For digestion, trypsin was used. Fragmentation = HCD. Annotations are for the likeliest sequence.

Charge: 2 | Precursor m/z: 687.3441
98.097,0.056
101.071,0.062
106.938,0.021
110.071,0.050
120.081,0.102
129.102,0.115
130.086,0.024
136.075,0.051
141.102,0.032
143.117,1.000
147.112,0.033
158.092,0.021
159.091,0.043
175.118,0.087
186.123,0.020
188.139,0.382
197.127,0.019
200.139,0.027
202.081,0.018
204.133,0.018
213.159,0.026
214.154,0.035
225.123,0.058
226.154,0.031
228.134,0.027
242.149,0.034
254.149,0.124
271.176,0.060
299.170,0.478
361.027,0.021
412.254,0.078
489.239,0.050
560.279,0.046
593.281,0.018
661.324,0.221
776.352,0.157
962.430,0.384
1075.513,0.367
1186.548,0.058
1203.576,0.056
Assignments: 143.117 = a1+, 299.170 = b2+, 962.430 = y8+, 1075.513 = y9+, 661.324 = y6+, 776.352 = y7+, 175.118 = y1+, 412.254 = b3+, 101.071 = immonium Q, 271.176 = a2+, 1186.548 = y10-NH3+, 1203.576 = y10+, 489.239 = y4+, 560.279 = y5+, 159.091 = immonium W, 214.154 = QI-CO internal, 242.149 = QI internal, 158.092 = y1-NH3+, 593.281 = y10-H2O++
Candidate sequences:
1) [+57.0215]-LQIWDTAGQER - 45%
2) [+57.0215]-IQIWDTAGQER - 45%
3) something else - 10%
The sequence fits with Ile and with Leu.